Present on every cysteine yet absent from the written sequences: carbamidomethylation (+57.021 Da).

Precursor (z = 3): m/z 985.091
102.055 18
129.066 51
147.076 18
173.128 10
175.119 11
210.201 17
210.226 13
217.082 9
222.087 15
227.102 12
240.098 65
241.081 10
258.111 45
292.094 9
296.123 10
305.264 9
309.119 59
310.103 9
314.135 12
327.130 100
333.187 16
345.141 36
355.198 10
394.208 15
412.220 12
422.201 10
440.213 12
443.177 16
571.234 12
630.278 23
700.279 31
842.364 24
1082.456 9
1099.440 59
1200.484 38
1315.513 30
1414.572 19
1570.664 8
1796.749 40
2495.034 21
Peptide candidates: {"EQSLPSEEQEPEGVVDTPCPDCHGTR": "very likely, 90%"}
PTMs: only the fixed ones; Chemical formula: C119H185N35O49S2; Monoisotopic mass: 2952.2502 Da; Explained intensity: 70%; Cleavages seen: 12 of 25; Protein's organism: Cupriavidus necator; Neutral mass: 2952.251 Da
Ions assigned:
102.055 18 [a1]
129.066 51 [unassigned]
147.076 18 [unassigned]
173.128 10 [unassigned]
175.119 11 [y1]
210.201 17 [unassigned]
210.226 13 [unassigned]
217.082 9 [int(SE)]
222.087 15 [unassigned]
227.102 12 [int(EP)]
240.098 65 [b2-H2O]
241.081 10 [b2-NH3]
258.111 45 [b2]
292.094 9 [unassigned]
296.123 10 [int(PSE-H2O)]
305.264 9 [unassigned]
309.119 59 [unassigned]
310.103 9 [unassigned]
314.135 12 [int(PSE)]
327.130 100 [b3-H2O]
333.187 16 [y3]
345.141 36 [b3]
355.198 10 [unassigned]
394.208 15 [unassigned]
412.220 12 [unassigned]
422.201 10 [unassigned]
440.213 12 [b4-H2O]
443.177 16 [int(PSEE)]
571.234 12 [int(PSEEQ)]
630.278 23 [y5]
700.279 31 [int(PSEEQE)]
842.364 24 [y7]
1082.456 9 [unassigned]
1099.440 59 [y9]
1200.484 38 [y10]
1315.513 30 [y11]
1414.572 19 [y12]
1570.664 8 [y14]
1796.749 40 [y16]
2495.034 21 [unassigned]

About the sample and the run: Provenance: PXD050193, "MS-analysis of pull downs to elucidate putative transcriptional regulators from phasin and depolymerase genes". The material is from Cupriavidus necator H16. Experimental condition: strain: Re2058/pCB113 (derived from H16); material: promoter pull-down eluate from crude protein extract; medium: mineral salts medium with canola oil and urea; treatment: promoter DNA pull-down. Protease used: trypsin. The mass spectrometer used for acquisition was Q Exactive HF. Peaks come from MaxQuant's processed lists, in which most multiply charged fragments are given as 1+.